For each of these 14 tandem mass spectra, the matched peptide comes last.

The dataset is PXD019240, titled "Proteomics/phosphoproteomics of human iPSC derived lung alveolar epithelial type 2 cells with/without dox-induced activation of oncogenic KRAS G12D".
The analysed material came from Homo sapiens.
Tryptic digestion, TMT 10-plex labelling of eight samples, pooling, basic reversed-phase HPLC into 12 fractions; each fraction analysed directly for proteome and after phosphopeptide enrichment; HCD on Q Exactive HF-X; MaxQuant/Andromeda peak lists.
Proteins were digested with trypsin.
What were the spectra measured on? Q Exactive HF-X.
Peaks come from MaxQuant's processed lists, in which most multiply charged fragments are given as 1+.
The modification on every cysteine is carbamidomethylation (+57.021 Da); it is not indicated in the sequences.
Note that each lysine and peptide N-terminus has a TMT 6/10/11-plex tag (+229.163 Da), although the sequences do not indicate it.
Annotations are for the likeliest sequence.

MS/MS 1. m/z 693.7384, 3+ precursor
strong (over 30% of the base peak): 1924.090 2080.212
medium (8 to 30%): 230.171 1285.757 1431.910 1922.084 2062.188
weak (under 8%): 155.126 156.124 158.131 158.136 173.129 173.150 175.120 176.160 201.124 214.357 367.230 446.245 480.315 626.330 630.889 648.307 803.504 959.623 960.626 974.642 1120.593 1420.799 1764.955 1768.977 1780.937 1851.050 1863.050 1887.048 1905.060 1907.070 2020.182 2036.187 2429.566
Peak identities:
| m/z | ion |
|---|---|
| 175.120 | y1 |
| 959.623 | y6 |
| 480.315 | y6++ |
| 1431.910 | y8 |
| 446.245 | b2 |
| 648.307 | b4 |
| 1120.593 | b6 |
| 230.171 | tag ion |
Proposed sequence: SESDKDVKQVTR
Estimated confidence: 90%
Calculated mass: 2078.1940 Da
Mass error: -0.3 ppm
Matched intensity: 18%
Protein match: Serine/arginine-rich splicing factor 11 (SRSF11, Q05519)
Species: Homo sapiens

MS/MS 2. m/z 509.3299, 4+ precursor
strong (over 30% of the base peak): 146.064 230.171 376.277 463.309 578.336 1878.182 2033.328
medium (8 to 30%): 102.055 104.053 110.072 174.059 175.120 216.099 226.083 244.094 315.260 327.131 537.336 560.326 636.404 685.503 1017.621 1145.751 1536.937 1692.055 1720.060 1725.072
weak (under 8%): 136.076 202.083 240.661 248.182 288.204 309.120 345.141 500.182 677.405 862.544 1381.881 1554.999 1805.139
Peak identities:
| m/z | ion |
|---|---|
| 376.277 | y1 |
| 1145.751 | y6 |
| 1554.999 | y10 |
| 1692.055 | y11 |
| 240.661 | b2++ |
| 537.336 | b3 |
| 636.404 | b4 |
| 1381.881 | y8-NH3 |
| 315.260 | a1 |
| 104.053 | Imm-M |
| 110.072 | Imm-H |
| 230.171 | tag ion |
Proposed sequence: LHGVPRPLAMKK
Estimated confidence: 99%
Calculated mass: 2033.2904 Da
Mass error: +0.0 ppm
Matched intensity: 34%

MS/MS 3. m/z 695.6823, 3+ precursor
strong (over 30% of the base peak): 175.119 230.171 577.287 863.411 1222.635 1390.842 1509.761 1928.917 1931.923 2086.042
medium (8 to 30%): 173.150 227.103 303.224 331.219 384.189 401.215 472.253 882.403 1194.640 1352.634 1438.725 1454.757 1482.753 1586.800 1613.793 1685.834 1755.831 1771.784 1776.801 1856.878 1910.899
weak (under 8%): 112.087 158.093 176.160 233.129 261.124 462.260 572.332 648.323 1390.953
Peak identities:
| m/z | ion |
|---|---|
| 175.119 | y1 |
| 401.215 | y3 |
| 472.253 | y4 |
| 863.411 | y7 |
| 331.219 | b1 |
| 462.260 | b2 |
| 577.287 | b3 |
| 648.323 | b4 |
| 1222.635 | b7 |
| 1482.753 | b9 |
| 1613.793 | b10 |
| 158.093 | y1-NH3 |
| 384.189 | y3-NH3 |
| 303.224 | a1 |
| 1194.640 | a7 |
| 1454.757 | a9 |
| 112.087 | Imm-R-NH3 |
| 230.171 | tag ion |
Proposed sequence: TMDAGCKPYMAPER
Estimated confidence: 99%
Calculated mass: 2084.0259 Da
Mass error: -0.4 ppm
Matched intensity: 51%
Protein match: Dual specificity mitogen-activated protein kinase kinase 3 (MAP2K3, P46734)
Species: Homo sapiens

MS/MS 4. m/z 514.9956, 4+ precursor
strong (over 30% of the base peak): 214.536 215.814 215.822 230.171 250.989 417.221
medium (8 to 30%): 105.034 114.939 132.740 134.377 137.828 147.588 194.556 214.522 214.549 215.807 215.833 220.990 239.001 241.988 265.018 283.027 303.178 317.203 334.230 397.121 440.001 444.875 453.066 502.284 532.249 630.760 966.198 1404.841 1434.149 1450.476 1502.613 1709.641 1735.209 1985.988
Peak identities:
| m/z | ion |
|---|---|
| 303.178 | y2 |
| 417.221 | y3 |
| 532.249 | y4 |
| 317.203 | b1 |
| 502.284 | b3 |
| 230.171 | tag ion |
Proposed sequence: SQGTDNHREEAADNQR
Estimated confidence: 90%
Calculated mass: 2055.9521 Da
Mass error: +0.6 ppm
Matched intensity: 15%
Protein match: Coiled-coil domain-containing protein 8 (CCDC8, Q9H0W5)
Species: Homo sapiens

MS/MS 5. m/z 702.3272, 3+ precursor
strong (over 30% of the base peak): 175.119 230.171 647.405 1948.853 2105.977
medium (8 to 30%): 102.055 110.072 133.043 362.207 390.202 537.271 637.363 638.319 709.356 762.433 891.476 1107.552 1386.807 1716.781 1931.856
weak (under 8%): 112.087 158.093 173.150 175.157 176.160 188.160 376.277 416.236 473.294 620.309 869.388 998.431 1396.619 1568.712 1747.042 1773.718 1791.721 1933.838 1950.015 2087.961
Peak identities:
| m/z | ion |
|---|---|
| 175.119 | y1 |
| 647.405 | y3 |
| 762.433 | y4 |
| 891.476 | y5 |
| 1107.552 | y7 |
| 1396.619 | y9 |
| 1568.712 | y11 |
| 390.202 | b1 |
| 537.271 | b2 |
| 638.319 | b3 |
| 709.356 | b4 |
| 869.388 | b5 |
| 998.431 | b6 |
| 158.093 | y1-NH3 |
| 620.309 | b3-H2O |
| 362.207 | a1 |
| 102.055 | Imm-E |
| 112.087 | Imm-R-NH3 |
| 133.043 | Imm-C(cam) |
| 230.171 | tag ion |
Proposed sequence: CFTACESEEDKDR
Estimated confidence: 99%
Calculated mass: 2103.9607 Da
Mass error: -0.4 ppm
Matched intensity: 51%
Protein match: Leukocyte receptor cluster member 8 (LENG8, Q96PV6)
Species: Homo sapiens

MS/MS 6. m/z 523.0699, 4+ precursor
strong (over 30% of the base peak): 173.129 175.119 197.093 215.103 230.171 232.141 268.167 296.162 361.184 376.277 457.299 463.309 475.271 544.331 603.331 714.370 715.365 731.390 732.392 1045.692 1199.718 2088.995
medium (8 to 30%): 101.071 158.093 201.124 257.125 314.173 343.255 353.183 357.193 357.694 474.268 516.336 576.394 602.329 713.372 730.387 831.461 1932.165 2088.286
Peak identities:
| m/z | ion |
|---|---|
| 376.277 | y1 |
| 463.309 | y2 |
| 576.394 | y3 |
| 343.255 | b1 |
| 457.299 | b2 |
| 544.331 | b3 |
| 1199.718 | b7 |
| 516.336 | a3 |
| 230.171 | tag ion |
Proposed sequence: INSPNSKVNTLSK
Estimated confidence: 99%
Calculated mass: 2088.2511 Da
Mass error: -0.3 ppm
Matched intensity: 23%
Protein match: Trifunctional enzyme subunit alpha, mitochondrial (HADHA, P40939)
Species: Homo sapiens

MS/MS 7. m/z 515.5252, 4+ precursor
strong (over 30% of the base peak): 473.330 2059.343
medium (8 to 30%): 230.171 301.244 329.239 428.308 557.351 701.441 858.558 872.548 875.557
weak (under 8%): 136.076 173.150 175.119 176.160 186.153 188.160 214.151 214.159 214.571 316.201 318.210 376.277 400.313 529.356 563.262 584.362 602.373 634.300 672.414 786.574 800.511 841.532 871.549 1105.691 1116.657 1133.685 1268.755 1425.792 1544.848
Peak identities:
| m/z | ion |
|---|---|
| 175.119 | y1 |
| 563.262 | y4 |
| 634.300 | y5 |
| 858.558 | b3 |
| 1133.685 | b5 |
| 1425.792 | b7 |
| 841.532 | b3-NH3 |
| 1116.657 | b5-NH3 |
| 1105.691 | a5 |
| 136.076 | Imm-Y |
| 230.171 | tag ion |
Proposed sequence: RKDFQYEAMQER
Estimated confidence: 90%
Calculated mass: 2058.0722 Da
Mass error: -0.3 ppm
Matched intensity: 17%
Protein match: Tuftelin-interacting protein 11 (TFIP11, Q9UBB9)
Species: Homo sapiens

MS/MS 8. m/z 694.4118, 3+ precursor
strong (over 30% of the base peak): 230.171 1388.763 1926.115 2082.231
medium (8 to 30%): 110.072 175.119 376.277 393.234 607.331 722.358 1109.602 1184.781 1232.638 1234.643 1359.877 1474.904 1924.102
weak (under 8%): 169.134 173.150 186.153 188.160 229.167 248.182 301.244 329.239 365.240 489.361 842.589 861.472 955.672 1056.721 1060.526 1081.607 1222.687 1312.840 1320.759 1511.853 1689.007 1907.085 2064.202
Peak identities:
| m/z | ion |
|---|---|
| 376.277 | y1 |
| 489.361 | y2 |
| 1359.877 | y8 |
| 1474.904 | y9 |
| 1689.007 | y11 |
| 393.234 | b1 |
| 607.331 | b3 |
| 722.358 | b4 |
| 1320.759 | b7 |
| 365.240 | a1 |
| 230.171 | tag ion |
Proposed sequence: YVDDIQKGNTIK
Estimated confidence: 99%
Calculated mass: 2080.2137 Da
Mass error: -0.1 ppm
Matched intensity: 36%
Protein match: KN motif and ankyrin repeat domain-containing protein 1 (KANK1, Q14678)
Species: Homo sapiens

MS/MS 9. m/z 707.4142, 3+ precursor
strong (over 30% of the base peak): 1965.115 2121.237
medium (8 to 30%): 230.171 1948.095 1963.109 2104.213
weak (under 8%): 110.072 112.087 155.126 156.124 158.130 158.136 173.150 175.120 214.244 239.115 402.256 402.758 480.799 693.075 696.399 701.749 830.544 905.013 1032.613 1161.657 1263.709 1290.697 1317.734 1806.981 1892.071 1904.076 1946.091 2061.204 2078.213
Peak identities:
| m/z | ion |
|---|---|
| 175.120 | y1 |
| 830.544 | y5 |
| 1317.734 | y9 |
| 402.256 | b3++ |
| 1032.613 | b5 |
| 1161.657 | b6 |
| 1290.697 | b7 |
| 112.087 | Imm-R-NH3 |
| 230.171 | tag ion |
Proposed sequence: SKETQEELNKAR
Estimated confidence: 90%
Calculated mass: 2119.2206 Da
Mass error: +0.1 ppm
Matched intensity: 13%
Protein match: Golgin subfamily A member 5 (GOLGA5, Q8TBA6)
Species: Homo sapiens

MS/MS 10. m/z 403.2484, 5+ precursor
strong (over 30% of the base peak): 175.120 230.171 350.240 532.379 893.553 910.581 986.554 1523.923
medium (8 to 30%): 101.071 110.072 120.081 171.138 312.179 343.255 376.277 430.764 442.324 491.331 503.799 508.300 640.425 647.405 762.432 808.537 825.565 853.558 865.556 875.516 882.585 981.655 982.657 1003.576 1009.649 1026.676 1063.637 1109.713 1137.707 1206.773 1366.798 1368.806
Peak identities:
| m/z | ion |
|---|---|
| 175.120 | y1 |
| 532.379 | y2 |
| 647.405 | y3 |
| 762.432 | y4 |
| 875.516 | y5 |
| 1003.576 | y6 |
| 853.558 | b5 |
| 910.581 | b6 |
| 1009.649 | b7 |
| 1137.707 | b8 |
| 986.554 | y6-NH3 |
| 893.553 | b6-NH3 |
| 825.565 | a5 |
| 882.585 | a6 |
| 981.655 | a7 |
| 1109.713 | a8 |
| 101.071 | Imm-Q |
| 230.171 | tag ion |
Proposed sequence: RRPTLGVQLDDKR
Estimated confidence: 99%
Calculated mass: 2011.2056 Da
Mass error: -0.0 ppm
Matched intensity: 59%
Protein match: THO complex subunit 5 (THOC5, Q13769)
Species: Homo sapiens

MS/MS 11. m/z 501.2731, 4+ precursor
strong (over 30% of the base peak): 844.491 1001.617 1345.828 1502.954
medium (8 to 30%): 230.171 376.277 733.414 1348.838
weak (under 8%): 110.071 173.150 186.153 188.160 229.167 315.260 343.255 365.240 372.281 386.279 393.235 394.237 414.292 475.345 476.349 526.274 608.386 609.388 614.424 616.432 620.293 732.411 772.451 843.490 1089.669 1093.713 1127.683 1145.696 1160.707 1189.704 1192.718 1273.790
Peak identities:
| m/z | ion |
|---|---|
| 376.277 | y1 |
| 475.345 | y2 |
| 1093.713 | y5 |
| 365.240 | y5+++ |
| 620.293 | b3 |
| 230.171 | tag ion |
Proposed sequence: TCEECNFKVK
Estimated confidence: 90%
Calculated mass: 2001.0632 Da
Mass error: +0.0 ppm
Matched intensity: 13%
Protein match: Integrin beta-4 (ITGB4, P16144)
Species: Homo sapiens

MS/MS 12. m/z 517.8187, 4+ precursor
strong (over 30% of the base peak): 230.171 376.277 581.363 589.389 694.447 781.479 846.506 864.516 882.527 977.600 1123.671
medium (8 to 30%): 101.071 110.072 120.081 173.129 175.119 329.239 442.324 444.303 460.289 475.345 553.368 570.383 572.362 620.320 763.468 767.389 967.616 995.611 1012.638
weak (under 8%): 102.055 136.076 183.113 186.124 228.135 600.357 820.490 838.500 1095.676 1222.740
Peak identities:
| m/z | ion |
|---|---|
| 376.277 | y1 |
| 475.345 | y2 |
| 589.389 | y3 |
| 444.303 | b2 |
| 581.363 | b3 |
| 694.447 | b4 |
| 781.479 | b5 |
| 882.527 | b6 |
| 995.611 | b7 |
| 1123.671 | b8 |
| 1222.740 | b9 |
| 572.362 | y3-NH3 |
| 763.468 | b5-H2O |
| 864.516 | b6-H2O |
| 977.600 | b7-H2O |
| 553.368 | a3 |
| 967.616 | a7 |
| 1095.676 | a8 |
| 228.135 | QV internal |
| 101.071 | Imm-Q |
| 110.072 | Imm-H |
| 230.171 | tag ion |
Proposed sequence: ITHLSTLQVGSLNVK
Estimated confidence: 99%
Calculated mass: 2067.2458 Da
Mass error: -0.0 ppm
Matched intensity: 74%
Protein match: Hydroxyacylglutathione hydrolase, mitochondrial (HAGH, Q16775)
Species: Homo sapiens

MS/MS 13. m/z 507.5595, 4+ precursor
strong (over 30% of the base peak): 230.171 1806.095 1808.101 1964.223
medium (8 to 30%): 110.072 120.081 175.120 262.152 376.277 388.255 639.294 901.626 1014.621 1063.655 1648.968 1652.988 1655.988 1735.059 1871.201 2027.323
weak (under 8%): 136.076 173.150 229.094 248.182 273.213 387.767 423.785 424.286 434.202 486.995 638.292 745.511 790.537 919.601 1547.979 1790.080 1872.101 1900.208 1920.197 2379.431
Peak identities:
| m/z | ion |
|---|---|
| 376.277 | y1 |
| 919.601 | y4 |
| 1547.979 | y8-CH4SO |
| 388.255 | a1 |
| 745.511 | a2 |
| 230.171 | tag ion |
Proposed sequence: WKTM[Oxidation]SGKEK
Estimated confidence: 90%
Calculated mass: 2026.2057 Da
Mass error: +1.6 ppm
Matched intensity: 16%
Protein match: High mobility group protein B3 (HMGB3, O15347)
Species: Homo sapiens

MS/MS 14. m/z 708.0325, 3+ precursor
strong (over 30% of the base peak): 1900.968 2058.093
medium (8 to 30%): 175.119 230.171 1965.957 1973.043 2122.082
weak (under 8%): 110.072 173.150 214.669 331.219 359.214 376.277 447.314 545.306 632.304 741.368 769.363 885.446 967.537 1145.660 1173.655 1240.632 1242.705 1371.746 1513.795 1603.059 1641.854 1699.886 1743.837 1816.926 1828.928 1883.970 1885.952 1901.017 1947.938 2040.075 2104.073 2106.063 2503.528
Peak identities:
| m/z | ion |
|---|---|
| 175.119 | y1 |
| 545.306 | y4 |
| 359.214 | b1 |
| 1173.655 | b7 |
| 885.446 | y7-CH4SO |
| 1242.705 | y8-CH4SO |
| 1371.746 | y9-CH4SO |
| 1699.886 | y13-CH4SO |
| 1513.795 | b10-CH4SO |
| 1641.854 | b11-CH4SO |
| 1883.970 | b13-CH4SO |
| 331.219 | a1 |
| 1145.660 | a7 |
| 2122.082 | p |
| 230.171 | tag ion |
Proposed sequence: EAGAEEKM[Oxidation]QEQLER
Estimated confidence: 90%
Calculated mass: 2121.0778 Da
Mass error: -1.0 ppm
Matched intensity: 31%
Protein match: Mitotic spindle assembly checkpoint protein MAD1 (MAD1L1, Q9Y6D9)
Species: Homo sapiens